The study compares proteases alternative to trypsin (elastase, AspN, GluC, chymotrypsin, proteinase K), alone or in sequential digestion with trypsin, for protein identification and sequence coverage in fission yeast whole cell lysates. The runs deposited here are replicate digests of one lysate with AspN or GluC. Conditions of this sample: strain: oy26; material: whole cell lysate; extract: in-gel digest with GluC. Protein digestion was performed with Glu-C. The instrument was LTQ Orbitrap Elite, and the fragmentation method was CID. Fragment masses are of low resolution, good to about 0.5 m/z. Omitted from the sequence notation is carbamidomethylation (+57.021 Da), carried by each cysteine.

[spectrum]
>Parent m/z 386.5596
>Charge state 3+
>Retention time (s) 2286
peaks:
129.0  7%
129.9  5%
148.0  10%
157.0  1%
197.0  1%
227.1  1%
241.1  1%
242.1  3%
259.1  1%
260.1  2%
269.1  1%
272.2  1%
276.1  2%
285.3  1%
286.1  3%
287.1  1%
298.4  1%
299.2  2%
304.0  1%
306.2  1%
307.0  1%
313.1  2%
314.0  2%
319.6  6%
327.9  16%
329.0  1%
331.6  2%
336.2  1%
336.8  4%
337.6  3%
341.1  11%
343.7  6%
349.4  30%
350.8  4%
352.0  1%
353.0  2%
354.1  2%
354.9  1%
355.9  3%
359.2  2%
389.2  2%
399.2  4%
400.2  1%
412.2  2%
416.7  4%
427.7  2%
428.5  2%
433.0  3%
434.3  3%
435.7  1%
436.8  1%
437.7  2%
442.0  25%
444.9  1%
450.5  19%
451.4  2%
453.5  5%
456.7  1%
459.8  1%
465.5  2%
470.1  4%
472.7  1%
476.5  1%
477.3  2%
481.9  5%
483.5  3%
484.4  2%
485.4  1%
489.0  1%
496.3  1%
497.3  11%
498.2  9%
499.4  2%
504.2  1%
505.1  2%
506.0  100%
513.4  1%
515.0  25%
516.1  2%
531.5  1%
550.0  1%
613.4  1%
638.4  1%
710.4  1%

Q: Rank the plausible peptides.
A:
#1 REIVRDIKE | 0.99

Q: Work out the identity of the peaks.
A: 129.0: a1+, 148.0: y1+, 276.1: y2+, 286.1: b2+, 327.9: b5++, 399.2: b3+, 400.2: b3+ isotope, 442.0: b7++, 506.0: b8++